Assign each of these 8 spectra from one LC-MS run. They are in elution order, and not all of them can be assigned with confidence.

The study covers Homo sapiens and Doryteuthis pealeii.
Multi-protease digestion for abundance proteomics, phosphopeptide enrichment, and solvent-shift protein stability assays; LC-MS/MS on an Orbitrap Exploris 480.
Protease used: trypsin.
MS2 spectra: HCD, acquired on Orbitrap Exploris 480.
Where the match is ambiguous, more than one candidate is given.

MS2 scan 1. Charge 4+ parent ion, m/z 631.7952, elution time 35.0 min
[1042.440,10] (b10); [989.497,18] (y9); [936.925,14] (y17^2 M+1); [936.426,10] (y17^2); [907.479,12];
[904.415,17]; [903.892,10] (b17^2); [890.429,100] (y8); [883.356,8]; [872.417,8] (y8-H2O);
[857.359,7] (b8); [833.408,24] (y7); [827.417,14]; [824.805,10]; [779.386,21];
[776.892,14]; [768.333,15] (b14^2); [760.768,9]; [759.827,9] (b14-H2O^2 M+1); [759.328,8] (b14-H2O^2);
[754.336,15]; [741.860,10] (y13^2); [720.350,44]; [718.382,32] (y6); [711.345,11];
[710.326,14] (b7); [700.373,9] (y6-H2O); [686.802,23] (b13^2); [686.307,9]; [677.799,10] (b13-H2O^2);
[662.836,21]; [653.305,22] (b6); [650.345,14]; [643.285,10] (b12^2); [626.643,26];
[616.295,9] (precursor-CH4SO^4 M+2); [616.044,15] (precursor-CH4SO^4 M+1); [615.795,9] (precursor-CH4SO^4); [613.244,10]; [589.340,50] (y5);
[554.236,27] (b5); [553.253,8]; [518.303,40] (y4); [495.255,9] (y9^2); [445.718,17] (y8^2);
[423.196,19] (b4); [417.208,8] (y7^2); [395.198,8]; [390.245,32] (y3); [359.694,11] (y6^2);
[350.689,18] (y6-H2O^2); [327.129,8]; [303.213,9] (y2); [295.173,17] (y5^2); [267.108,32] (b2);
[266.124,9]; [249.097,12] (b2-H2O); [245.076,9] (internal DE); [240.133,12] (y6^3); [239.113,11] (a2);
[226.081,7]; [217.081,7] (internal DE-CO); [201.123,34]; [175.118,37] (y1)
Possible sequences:
1) HQ(+0.98)GVMVGM(+15.99)GQKDSYVGDEAQSKR [very likely, 95%]
Theoretical neutral mass: 2523.1482 Da
Precursor error: +1.4 ppm
Cleavages seen: 18 of 22

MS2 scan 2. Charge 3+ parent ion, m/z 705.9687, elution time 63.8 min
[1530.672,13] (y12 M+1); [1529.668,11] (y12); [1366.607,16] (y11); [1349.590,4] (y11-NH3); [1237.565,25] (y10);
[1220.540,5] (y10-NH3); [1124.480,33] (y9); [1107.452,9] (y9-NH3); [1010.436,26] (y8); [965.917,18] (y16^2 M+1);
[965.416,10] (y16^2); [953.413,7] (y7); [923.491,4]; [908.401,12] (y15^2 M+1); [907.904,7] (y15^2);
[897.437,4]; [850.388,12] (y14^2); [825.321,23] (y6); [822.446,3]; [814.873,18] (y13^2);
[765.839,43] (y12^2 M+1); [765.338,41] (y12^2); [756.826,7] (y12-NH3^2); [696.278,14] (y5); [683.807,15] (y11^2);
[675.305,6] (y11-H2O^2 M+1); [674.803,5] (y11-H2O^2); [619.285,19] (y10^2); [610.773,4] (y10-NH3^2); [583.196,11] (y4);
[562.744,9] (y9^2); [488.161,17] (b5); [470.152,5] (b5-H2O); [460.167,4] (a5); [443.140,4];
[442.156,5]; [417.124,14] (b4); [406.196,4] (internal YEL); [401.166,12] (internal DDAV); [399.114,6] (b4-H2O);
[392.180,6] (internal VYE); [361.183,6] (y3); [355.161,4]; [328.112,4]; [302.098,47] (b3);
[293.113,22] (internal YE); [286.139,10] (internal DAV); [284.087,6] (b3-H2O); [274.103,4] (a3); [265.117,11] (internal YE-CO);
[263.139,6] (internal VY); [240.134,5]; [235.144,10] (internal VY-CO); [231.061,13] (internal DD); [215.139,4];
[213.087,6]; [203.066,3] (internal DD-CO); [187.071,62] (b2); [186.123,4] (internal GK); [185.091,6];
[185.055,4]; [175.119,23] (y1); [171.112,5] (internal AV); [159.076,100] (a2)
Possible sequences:
1) DADDAVYELNGKELC(+119.00)GER [very likely, 90%]
Theoretical neutral mass: 2114.8885 Da
Precursor error: -2.0 ppm
Cleavages seen: 15 of 17
Protein match: Serine/arginine-rich splicing factor 6 (SRSF6, Q13247)

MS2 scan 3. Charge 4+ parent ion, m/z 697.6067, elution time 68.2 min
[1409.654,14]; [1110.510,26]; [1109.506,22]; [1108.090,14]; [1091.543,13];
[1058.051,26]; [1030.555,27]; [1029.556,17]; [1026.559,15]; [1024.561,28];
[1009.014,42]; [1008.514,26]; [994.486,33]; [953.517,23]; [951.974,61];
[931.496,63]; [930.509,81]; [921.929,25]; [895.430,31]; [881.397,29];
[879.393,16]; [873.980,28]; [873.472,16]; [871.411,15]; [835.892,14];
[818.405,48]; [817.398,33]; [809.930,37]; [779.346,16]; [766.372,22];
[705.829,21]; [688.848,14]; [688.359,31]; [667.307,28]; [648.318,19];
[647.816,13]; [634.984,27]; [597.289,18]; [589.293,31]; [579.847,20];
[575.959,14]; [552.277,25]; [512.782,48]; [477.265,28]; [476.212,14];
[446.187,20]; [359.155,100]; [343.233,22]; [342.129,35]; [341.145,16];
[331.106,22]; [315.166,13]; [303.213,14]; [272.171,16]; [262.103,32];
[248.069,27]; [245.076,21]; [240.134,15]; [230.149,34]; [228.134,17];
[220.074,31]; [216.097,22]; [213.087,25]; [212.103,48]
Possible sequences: not identified

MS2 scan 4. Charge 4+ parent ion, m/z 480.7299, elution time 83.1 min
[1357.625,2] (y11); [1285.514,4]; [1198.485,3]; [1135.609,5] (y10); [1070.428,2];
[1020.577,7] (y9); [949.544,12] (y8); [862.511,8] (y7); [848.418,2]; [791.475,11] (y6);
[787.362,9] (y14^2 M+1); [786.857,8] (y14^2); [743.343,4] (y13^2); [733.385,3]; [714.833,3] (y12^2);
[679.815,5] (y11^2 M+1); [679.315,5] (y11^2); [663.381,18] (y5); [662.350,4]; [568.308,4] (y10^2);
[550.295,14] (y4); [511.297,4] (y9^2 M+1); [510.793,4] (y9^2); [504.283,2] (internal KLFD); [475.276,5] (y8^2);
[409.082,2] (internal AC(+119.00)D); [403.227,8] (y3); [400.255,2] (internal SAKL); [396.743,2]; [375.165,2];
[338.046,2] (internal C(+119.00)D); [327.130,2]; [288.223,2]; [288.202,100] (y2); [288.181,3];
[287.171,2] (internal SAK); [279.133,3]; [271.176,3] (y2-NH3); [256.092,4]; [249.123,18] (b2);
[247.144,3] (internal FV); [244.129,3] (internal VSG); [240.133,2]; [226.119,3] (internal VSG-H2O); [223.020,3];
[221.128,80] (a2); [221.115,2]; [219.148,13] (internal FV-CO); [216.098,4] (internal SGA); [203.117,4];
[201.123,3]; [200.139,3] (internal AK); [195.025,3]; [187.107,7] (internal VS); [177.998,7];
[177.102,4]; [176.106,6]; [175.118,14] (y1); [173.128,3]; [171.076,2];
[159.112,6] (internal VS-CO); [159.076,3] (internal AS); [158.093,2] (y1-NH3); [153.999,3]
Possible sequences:
1) TFVSGAC(+119.00)DASAKLFDIR [very likely, 90%]
Theoretical neutral mass: 1918.8917 Da
Precursor error: -0.6 ppm
Cleavages seen: 15 of 16
Protein match: Guanine nucleotide-binding protein subunit beta (Q6TQF6)

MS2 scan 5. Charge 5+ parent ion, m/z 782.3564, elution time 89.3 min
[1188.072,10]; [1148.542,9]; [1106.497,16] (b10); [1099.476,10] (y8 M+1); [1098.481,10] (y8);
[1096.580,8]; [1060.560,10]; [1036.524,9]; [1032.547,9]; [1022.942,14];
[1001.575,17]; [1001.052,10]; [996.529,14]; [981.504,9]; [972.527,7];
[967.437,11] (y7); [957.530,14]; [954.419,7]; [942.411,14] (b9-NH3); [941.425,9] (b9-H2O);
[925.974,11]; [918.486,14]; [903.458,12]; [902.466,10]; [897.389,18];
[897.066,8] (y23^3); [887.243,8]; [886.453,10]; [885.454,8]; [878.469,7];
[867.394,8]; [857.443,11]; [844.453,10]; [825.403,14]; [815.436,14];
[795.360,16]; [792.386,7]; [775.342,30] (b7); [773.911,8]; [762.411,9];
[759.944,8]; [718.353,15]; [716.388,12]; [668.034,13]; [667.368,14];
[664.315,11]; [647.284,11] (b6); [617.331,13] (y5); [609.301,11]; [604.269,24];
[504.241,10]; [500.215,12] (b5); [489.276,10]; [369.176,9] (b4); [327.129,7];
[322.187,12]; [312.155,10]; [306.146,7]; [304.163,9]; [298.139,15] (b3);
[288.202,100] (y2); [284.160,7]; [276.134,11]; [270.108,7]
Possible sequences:
1) APEAMFQPSFLGMESAGIHETTYNSIMKC(+119.00)DVDIR [toss-up, 40%]

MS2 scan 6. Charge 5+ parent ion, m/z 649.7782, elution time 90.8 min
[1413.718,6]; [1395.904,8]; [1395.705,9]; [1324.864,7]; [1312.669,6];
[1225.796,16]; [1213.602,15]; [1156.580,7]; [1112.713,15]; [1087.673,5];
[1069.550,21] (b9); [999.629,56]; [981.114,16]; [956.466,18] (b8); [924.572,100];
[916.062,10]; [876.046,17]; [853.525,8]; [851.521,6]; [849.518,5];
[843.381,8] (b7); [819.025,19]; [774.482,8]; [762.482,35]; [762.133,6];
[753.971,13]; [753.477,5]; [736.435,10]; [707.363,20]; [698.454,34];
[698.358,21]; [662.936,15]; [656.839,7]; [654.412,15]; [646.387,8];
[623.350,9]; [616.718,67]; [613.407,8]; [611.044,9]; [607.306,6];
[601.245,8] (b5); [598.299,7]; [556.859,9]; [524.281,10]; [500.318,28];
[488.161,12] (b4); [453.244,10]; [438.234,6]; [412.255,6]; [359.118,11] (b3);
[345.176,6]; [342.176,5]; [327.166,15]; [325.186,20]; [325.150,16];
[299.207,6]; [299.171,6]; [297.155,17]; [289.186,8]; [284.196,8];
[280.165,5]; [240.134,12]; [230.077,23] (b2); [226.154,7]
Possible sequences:
1) NDEELNKLLGGVTIAQGGVLPNIQAVLLPKK isolated at M+3 [toss-up, 60%]

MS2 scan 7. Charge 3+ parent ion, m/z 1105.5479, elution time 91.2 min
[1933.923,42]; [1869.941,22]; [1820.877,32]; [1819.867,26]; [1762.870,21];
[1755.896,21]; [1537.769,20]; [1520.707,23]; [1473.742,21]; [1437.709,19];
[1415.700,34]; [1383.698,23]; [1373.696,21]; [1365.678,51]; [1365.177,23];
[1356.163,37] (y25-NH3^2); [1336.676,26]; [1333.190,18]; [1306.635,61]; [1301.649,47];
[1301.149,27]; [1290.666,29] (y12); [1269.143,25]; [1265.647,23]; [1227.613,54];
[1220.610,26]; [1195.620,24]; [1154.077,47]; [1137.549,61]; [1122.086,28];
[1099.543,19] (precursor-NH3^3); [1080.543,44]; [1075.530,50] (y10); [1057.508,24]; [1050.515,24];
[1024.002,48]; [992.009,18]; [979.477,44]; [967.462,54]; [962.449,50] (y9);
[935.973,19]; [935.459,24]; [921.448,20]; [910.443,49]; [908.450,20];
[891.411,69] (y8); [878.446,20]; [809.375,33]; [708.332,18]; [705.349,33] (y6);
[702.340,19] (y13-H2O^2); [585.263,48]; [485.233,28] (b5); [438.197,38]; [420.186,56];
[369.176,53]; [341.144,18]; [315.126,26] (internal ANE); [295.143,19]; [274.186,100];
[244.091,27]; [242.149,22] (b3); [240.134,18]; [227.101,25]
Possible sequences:
1) AVANETGAFFFLIN(+0.98)GPEIMSKLAGESESNLR isolated at M+1 [toss-up, 55%]

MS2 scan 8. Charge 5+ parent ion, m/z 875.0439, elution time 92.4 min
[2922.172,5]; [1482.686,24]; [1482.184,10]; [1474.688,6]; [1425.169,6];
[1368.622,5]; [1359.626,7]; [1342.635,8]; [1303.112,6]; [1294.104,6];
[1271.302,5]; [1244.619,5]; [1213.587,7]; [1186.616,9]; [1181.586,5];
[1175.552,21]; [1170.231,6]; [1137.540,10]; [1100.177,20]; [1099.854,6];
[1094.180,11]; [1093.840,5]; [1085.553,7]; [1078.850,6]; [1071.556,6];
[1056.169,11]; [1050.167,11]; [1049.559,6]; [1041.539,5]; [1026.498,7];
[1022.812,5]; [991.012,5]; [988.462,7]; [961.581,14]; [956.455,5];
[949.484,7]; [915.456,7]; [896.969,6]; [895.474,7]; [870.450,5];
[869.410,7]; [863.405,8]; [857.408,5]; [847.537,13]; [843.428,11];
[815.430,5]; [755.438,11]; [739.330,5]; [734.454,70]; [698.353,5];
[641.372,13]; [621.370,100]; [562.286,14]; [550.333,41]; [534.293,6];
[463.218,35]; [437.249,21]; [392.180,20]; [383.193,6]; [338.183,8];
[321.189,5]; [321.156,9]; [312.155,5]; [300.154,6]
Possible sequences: no reliable match